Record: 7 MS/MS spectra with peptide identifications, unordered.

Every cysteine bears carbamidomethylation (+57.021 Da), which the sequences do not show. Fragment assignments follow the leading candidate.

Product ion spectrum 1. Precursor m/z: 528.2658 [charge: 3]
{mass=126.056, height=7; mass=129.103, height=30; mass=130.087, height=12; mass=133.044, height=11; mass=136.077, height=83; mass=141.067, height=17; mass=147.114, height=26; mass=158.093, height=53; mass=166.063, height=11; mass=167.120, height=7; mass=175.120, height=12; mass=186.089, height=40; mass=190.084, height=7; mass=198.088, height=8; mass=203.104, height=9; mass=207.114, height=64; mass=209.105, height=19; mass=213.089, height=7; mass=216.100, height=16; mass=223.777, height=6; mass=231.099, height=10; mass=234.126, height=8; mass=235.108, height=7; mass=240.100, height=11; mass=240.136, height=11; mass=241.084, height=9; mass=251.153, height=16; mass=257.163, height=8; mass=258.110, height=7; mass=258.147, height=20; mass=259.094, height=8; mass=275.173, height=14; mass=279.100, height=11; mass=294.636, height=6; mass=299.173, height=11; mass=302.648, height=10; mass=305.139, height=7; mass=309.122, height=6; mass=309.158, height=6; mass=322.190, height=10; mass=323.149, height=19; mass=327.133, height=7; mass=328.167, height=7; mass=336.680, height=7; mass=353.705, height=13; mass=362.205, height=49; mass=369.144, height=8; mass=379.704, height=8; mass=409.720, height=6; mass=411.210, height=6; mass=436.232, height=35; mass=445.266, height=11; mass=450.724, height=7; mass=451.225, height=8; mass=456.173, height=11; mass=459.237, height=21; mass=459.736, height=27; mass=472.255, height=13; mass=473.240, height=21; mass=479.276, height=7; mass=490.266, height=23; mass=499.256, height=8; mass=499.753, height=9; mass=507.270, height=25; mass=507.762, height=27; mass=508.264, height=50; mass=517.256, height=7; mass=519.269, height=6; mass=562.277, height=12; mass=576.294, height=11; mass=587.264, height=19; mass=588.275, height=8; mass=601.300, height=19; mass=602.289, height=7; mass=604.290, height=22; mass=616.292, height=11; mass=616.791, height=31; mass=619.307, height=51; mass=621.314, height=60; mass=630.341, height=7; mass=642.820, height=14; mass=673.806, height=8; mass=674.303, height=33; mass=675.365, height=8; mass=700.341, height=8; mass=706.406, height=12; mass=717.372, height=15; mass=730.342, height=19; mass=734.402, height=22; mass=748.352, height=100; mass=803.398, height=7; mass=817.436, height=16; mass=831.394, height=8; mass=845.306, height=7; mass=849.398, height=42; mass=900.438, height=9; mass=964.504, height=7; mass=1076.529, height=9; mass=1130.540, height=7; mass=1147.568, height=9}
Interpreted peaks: 147.11 [y1], 275.17 [y2], 362.21 [y3], 490.27 [y4], 619.31 [y5], 748.35 [y6], 849.40 [y7], 1076.53 [y9], 1147.57 [y10], 642.82 [y11^2+], 186.09 [b2], 299.17 [b3], 436.23 [b4], 507.27 [b5], 621.31 [b6], 734.40 [b7], 129.10 [y1-18], 130.09 [y1-17], 257.16 [y2-18], 258.15 [y2-17], 472.26 [y4-18], 473.24 [y4-17], 601.30 [y5-18], 602.29 [y5-17], 730.34 [y6-18], 831.39 [y7-18], 1130.54 [y10-17], 604.29 [b6-17], 302.65 [b6-17^2+], 717.37 [b7-17], 817.44 [b8-18], 158.09 [a2], 479.28 [a5], 706.41 [a7], 198.09 [internal-QS-18], 203.10 [internal-TE-28], 209.11 [internal-HA], 213.09 [internal-TE-18], 216.10 [internal-QS], 231.10 [internal-TE], 240.10 [internal-EQ-18], 241.08 [internal-EE-18], 251.15 [internal-IH], 258.11 [internal-EQ], 259.09 [internal-EE], 322.19 [internal-AIH], 323.15 [internal-HAN]
Plausible peptides:
1. NAIHANLTEEQSQK (prob. 0.99)
Theoretical neutral mass: 1581.7747 Da | Precursor mass error: +0.6 ppm | Protein: U5 small nuclear ribonucleoprotein 200 kDa helicase (LOC113505650, A0A7E5WTU0) | Protein's organism: Trichoplusia ni | Observed mass: 1581.776 Da

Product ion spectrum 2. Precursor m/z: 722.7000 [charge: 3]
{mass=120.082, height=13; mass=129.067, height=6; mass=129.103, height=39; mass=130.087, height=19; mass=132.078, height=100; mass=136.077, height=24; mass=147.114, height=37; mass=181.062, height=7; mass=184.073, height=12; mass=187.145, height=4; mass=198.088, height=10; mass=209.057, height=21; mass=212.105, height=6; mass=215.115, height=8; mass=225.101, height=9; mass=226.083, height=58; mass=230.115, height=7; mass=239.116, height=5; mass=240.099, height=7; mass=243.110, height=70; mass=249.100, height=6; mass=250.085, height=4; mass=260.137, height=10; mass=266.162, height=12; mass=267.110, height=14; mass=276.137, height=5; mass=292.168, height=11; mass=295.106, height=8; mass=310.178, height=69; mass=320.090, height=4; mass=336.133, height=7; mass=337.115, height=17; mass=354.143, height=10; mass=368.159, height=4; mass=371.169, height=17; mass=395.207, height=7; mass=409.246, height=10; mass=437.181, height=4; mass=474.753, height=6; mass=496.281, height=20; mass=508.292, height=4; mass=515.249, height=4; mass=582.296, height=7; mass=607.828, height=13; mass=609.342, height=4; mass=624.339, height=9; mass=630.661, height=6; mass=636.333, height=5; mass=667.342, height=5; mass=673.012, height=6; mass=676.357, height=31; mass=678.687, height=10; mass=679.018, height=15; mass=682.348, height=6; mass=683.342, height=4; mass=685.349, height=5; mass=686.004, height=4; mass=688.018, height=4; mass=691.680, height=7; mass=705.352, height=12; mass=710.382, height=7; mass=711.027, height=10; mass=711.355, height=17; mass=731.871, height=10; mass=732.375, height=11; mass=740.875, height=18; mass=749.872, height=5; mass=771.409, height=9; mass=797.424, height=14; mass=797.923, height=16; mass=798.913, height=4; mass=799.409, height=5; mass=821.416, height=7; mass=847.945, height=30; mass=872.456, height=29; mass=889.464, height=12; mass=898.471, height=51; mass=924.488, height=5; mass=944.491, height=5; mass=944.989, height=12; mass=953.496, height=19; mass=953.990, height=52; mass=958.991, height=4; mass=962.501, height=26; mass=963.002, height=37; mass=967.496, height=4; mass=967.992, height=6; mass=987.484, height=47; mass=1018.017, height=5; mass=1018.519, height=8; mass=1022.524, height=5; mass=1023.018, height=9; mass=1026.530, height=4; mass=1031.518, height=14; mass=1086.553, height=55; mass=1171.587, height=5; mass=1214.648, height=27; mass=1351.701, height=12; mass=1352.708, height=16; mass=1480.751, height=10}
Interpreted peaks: 147.11 [y1], 310.18 [y2], 409.25 [y3], 496.28 [y4], 624.34 [y5], 771.41 [y6], 872.46 [y7], 987.48 [y8], 1086.55 [y9], 1214.65 [y10], 607.83 [y10^2+], 1351.70 [y11], 676.36 [y11^2+], 1480.75 [y12], 740.88 [y12^2+], 797.42 [y13^2+], 847.95 [y14^2+], 898.47 [y15^2+], 962.50 [y16^2+], 1026.53 [y17^2+], 243.11 [b2], 371.17 [b3], 129.10 [y1-18], 130.09 [y1-17], 292.17 [y2-18], 731.87 [y12-18^2+], 889.46 [y15-18^2+], 953.50 [y16-18^2+], 953.99 [y16-17^2+], 1018.02 [y17-17^2+], 225.10 [b2-18], 226.08 [b2-17], 354.14 [b3-17], 215.12 [a2], 212.11 [internal-QT-18], 230.12 [internal-QT], 239.12 [internal-EH-28], 249.10 [internal-EH-18], 266.16 [internal-HK], 267.11 [internal-EH], 276.14 [internal-FQ], 395.21 [internal-EHK], 508.29 [internal-IEHK], 120.08 [immonium F], 136.08 [immonium Y], 732.38 [y12-18^2+ isotope], 797.92 [y13^2+ isotope], 963.00 [y16^2+ isotope], 1018.52 [y17-17^2+ isotope], 1352.71 [y11 isotope]
Plausible peptides:
1. NQQTTIEHKVDTFQSVYK (prob. 0.99)
Theoretical neutral mass: 2165.0753 Da | Precursor mass error: +1.3 ppm | Protein: 40S ribosomal protein S7 (LOC113494209, A0A7E5VIY2) | Protein's organism: Trichoplusia ni | Observed mass: 2165.078 Da

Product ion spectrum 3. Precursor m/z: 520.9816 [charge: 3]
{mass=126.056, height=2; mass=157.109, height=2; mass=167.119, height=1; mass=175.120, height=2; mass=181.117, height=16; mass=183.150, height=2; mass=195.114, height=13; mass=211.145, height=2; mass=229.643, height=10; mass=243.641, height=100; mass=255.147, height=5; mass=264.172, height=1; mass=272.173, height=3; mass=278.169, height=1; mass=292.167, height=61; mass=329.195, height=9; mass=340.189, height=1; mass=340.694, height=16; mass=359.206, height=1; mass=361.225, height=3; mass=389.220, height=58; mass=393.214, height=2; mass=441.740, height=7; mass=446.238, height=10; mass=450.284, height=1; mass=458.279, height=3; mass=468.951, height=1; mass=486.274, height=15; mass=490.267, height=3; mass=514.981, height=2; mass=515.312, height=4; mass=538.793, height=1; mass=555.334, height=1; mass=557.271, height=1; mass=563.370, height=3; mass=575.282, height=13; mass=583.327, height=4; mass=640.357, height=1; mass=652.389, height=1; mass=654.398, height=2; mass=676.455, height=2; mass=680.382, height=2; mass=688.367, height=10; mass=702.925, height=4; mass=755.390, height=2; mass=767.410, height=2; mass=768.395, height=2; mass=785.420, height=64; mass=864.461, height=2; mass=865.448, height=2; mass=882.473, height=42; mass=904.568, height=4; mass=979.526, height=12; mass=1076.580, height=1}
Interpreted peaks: 175.12 [y1], 272.17 [y2], 329.20 [y6^2+], 654.40 [y12^2+], 702.93 [y13^2+], 468.95 [y13^3+], 450.28 [b4], 563.37 [b5], 676.46 [b6], 904.57 [b8], 157.11 [y1-18], 255.15 [y2-17], 640.36 [y6-17], 755.39 [y7-17], 514.98 [parent-18^3+], 515.31 [parent-17^3+]
Plausible peptides:
1. RPPVILLDSAARPR (prob. 0.90)
Theoretical neutral mass: 1559.9260 Da | Precursor mass error: -1.9 ppm | Observed mass: 1559.923 Da

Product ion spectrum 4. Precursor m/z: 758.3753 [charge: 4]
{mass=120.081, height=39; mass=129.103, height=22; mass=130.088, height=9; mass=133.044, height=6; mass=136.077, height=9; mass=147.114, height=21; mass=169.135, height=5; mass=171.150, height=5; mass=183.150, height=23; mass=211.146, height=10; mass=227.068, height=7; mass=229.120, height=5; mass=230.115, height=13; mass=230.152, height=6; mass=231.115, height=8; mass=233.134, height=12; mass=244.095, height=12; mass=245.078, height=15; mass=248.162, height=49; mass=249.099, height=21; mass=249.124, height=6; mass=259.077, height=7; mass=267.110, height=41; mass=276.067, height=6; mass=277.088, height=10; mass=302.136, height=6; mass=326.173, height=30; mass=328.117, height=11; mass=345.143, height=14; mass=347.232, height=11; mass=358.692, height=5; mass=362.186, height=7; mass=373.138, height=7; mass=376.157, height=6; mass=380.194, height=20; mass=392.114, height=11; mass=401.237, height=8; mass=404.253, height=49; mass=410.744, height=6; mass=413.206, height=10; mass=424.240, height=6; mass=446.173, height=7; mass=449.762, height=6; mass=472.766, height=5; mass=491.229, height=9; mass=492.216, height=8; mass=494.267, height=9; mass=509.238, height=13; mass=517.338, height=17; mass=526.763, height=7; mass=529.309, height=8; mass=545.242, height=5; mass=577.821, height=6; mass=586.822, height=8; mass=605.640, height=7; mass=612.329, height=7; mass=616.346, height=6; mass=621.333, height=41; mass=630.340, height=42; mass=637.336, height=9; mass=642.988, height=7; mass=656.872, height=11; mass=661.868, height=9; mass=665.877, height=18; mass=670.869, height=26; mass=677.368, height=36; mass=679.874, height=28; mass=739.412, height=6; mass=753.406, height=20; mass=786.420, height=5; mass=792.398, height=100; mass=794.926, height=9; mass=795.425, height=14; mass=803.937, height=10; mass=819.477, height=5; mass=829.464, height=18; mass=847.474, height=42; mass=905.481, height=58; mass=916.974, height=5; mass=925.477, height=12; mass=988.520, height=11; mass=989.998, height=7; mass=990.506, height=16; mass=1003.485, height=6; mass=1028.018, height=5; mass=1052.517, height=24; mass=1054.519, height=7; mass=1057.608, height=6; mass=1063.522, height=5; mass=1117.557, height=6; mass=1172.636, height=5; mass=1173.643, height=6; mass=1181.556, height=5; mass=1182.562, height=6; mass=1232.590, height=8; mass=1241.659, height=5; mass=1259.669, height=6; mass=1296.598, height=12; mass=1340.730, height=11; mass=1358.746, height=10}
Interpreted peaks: 147.11 [y1], 248.16 [y2], 347.23 [y3], 404.25 [y4], 517.34 [y5], 677.37 [y6], 792.40 [y7], 905.48 [y8], 1052.52 [y9], 526.76 [y9^2+], 1181.56 [y10], 1296.60 [y11], 267.11 [b2], 380.19 [b3], 509.24 [b4], 637.34 [b5], 847.47 [b7], 424.24 [b7^2+], 472.77 [b8^2+], 1057.61 [b9], 529.31 [b9^2+], 1172.64 [b10], 586.82 [b10^2+], 1259.67 [b11], 630.34 [b11^2+], 1358.75 [b12], 679.87 [b12^2+], 753.41 [b13^2+], 803.94 [b14^2+], 925.48 [b16^2+], 990.00 [b17^2+], 1063.52 [b18^2+], 129.10 [y1-18], 130.09 [y1-17], 230.15 [y2-18], 988.52 [y9-64], 1117.56 [y10-64], 1232.59 [y11-64], 249.10 [b2-18], 362.19 [b3-18], 491.23 [b4-18], 358.69 [b6-18^2+], 829.46 [b7-18], 577.82 [b10-18^2+], 1241.66 [b11-18], 621.33 [b11-18^2+], 1340.73 [b12-18], 670.87 [b12-18^2+], 794.93 [b14-18^2+], 795.43 [b14-17^2+], 1054.52 [b18-18^2+], 819.48 [a7], 183.15 [internal-PI-28], 211.15 [internal-PI], 227.07 [internal-DE-18], 229.12 [internal-ID], 230.12 [internal-TQ], 231.12 [internal-FT-18], 244.10 [internal-QD], 245.08 [internal-DE], 249.12 [internal-FT], 259.08 [internal-EM(+15.99)-18], 276.07 [internal-DC], 277.09 [internal-EM(+15.99)], 302.14 [internal-DSV], 326.17 [internal-PID], 345.14 [internal-TQD], 373.14 [internal-QDE], 376.16 [internal-M(+15.99)ID], 392.11 [internal-DEM(+15.99)], 413.21 [internal-PIDS], 446.17 [internal-DCIG], 492.22 [internal-FTQD], 120.08 [immonium F], 133.04 [immonium C(cam)], 1173.64 [b10 isotope], 1182.56 [y10 isotope]
Plausible peptides:
1. EHLEKPIPIDSVFTQDEM(+15.99)IDCIGVTK (prob. 0.99)
Theoretical neutral mass: 3029.4726 Da | Precursor mass error: -0.2 ppm | Protein: 60S ribosomal protein L3 (LOC113506956, A0A7E5WYP5) | Protein's organism: Trichoplusia ni | Observed mass: 3029.472 Da

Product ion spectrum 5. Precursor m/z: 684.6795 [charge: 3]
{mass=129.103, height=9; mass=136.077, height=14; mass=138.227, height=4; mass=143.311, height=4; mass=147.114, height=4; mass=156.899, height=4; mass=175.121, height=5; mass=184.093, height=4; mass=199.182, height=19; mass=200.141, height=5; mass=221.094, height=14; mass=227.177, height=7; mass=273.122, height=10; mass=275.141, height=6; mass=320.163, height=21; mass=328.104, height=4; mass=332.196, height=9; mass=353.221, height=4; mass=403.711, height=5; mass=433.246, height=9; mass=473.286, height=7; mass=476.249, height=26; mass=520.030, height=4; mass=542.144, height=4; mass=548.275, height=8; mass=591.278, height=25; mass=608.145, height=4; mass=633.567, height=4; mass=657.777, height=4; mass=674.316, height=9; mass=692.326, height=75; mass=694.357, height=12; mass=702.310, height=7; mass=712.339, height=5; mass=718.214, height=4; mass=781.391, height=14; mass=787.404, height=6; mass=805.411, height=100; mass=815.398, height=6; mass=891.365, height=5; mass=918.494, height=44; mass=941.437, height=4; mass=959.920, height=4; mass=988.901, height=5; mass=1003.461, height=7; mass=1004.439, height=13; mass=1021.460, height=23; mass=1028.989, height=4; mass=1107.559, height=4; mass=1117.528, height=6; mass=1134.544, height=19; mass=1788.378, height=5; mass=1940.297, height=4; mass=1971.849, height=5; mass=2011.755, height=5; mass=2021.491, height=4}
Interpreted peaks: 147.11 [y1], 332.20 [y3], 476.25 [y5], 591.28 [y6], 692.33 [y7], 805.41 [y8], 918.49 [y9], 221.09 [b2], 320.16 [b3], 433.25 [b4], 548.28 [b5], 1021.46 [b10], 1134.54 [b11], 129.10 [y1-18], 674.32 [y7-18], 787.40 [y8-18], 1003.46 [b10-18], 1004.44 [b10-17], 1117.53 [b11-17], 199.18 [internal-II-28], 227.18 [internal-II], 273.12 [internal-NTG], 136.08 [immonium Y]
Plausible peptides:
1. YGVIDSNTGNIIITDGSGQK (prob. 0.99)
Theoretical neutral mass: 2051.0171 Da | Precursor mass error: -0.2 ppm | Protein: Protein 4.1 homolog isoform X1 (LOC113494423, A0A7E5VJS5) | Protein's organism: Trichoplusia ni | Observed mass: 2051.017 Da

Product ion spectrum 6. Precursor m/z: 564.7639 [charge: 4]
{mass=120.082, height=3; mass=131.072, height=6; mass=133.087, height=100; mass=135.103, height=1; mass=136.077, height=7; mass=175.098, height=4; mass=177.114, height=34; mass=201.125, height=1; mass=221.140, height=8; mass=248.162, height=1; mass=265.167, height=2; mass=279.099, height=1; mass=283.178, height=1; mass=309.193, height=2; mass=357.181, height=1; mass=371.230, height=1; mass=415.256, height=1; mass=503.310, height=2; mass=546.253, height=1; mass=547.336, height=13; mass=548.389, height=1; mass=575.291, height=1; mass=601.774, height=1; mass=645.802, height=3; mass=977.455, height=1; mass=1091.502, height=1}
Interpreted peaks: 248.16 [y2], 977.46 [y7], 1091.50 [y8], 546.25 [y8^2+], 645.80 [y10^2+], 357.18 [b3], 575.29 [b5], 601.77 [y9-17^2+], 120.08 [immonium F], 136.08 [immonium Y]
Plausible peptides:
1. LENAFYDIAQNYYHHETK (prob. 0.90)
Theoretical neutral mass: 2255.0283 Da | Precursor mass error: -0.8 ppm | Protein: Trafficking protein particle complex subunit 11 (LOC113505279, A0A7E5WSD9) | Protein's organism: Trichoplusia ni | Observed mass: 2255.026 Da

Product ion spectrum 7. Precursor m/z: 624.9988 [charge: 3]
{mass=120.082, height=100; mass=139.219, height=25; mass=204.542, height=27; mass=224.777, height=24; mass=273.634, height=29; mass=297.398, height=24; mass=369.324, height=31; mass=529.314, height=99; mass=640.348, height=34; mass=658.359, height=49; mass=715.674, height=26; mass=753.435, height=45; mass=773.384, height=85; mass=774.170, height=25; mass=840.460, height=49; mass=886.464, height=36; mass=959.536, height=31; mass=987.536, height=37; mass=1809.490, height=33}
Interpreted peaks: 529.31 [y5], 658.36 [y6], 773.38 [y7], 886.46 [y8], 640.35 [b6], 753.44 [b7], 840.46 [b8], 987.54 [b9], 959.54 [a9], 120.08 [immonium F]
Plausible peptides:
1. TGPRDLISFLDEPSGIR (prob. 0.90)
Theoretical neutral mass: 1871.9741 Da | Precursor mass error: +0.2 ppm | Protein: RING-type E3 ubiquitin transferase (LOC113499596, A0A7E5W6Q4) | Protein's organism: Trichoplusia ni | Observed mass: 1871.975 Da

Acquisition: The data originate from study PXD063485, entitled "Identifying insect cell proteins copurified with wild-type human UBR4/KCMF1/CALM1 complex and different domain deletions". Material from Trichoplusia ni was analysed. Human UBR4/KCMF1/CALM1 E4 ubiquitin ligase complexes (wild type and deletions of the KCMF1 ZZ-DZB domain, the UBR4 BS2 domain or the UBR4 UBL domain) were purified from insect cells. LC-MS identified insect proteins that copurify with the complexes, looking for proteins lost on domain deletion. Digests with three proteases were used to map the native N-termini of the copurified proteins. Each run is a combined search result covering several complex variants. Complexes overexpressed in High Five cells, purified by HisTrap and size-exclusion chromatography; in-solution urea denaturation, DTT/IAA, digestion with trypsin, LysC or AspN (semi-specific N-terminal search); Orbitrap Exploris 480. The sample: strain: High Five cells; material: purified recombinant human UBR4/KCMF1/CALM1 complex with copurified insect proteins; extract: HisTrap affinity and size-exclusion purification. Peptides were produced with trypsin as the protease. MS/MS on Orbitrap Exploris 480, fragmentation by HCD.